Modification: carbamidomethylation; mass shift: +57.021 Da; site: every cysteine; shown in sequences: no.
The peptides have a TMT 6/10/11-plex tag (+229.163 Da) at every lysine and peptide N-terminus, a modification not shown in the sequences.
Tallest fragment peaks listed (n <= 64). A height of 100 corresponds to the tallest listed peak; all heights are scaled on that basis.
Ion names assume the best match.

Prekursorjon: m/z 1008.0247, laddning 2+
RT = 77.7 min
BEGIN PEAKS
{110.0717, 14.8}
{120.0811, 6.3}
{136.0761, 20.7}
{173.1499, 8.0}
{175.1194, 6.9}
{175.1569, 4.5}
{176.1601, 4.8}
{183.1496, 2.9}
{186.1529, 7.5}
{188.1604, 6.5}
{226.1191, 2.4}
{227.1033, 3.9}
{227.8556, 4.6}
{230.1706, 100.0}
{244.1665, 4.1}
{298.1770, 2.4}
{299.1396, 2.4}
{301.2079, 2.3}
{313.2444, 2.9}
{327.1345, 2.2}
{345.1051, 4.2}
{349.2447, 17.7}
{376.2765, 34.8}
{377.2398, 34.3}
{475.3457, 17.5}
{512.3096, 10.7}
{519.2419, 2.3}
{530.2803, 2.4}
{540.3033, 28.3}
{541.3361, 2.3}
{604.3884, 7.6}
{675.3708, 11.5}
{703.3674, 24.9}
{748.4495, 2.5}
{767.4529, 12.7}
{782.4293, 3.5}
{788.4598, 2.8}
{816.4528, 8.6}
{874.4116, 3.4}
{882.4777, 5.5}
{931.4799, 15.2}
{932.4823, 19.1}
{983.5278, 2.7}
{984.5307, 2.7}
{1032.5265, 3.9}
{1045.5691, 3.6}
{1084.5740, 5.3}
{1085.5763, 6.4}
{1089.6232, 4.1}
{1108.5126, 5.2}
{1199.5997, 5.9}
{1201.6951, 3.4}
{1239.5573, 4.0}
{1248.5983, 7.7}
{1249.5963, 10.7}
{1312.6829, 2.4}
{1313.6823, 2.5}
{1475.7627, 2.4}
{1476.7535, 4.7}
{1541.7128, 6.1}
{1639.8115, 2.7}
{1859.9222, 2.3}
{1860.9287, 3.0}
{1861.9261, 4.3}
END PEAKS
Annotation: 230.1706 = tag ion; 376.2765 = y1+; 377.2398 = b1+; 540.3033 = b2+; 703.3674 = b3+; 136.0761 = Imm-Y; 349.2447 = a1+; 475.3457 = y2+; 931.4799 = b5+; 767.4529 = y4+; 675.3708 = a3+; 512.3096 = a2+; 1249.5963 = b8+ isotope; 816.4528 = b4+; 1248.5983 = b8+; 604.3884 = y3+; 1085.5763 = y7+ isotope; 120.0811 = Imm-F; 1199.5997 = y8+; 882.4777 = y5+; 1084.5740 = y7+; 1032.5265 = b6+; 788.4598 = a4+; 984.5307 = y6+ isotope; 983.5278 = y6+; 1313.6823 = y9+ isotope; 1475.7627 = y10+; 1312.6829 = y9+; 299.1396 = internal YY-CO; 327.1345 = internal YY
Sequences that fit:
* FYYIDTTDYEVK, 99%
Modified residues: only the fixed ones | Formula: C90[13C]8H141N15[15N]2O28 | Theoretical neutral mass: 2014.0341 Da | Explained intensity: 72% | Cleavages seen: 11 of 11 | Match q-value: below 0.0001 | Order not shown by the fragments: none

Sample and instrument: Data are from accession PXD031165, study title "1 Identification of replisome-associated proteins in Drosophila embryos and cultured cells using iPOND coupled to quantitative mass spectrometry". Source species: Drosophila melanogaster. Sample conditions: extract: iPOND streptavidin pull-down of EdU-labelled nascent chromatin; multiplexed conditions: EdU pulse and thymidine chase replicates. The proteins were cleaved with trypsin. Precursor fragmentation: HCD.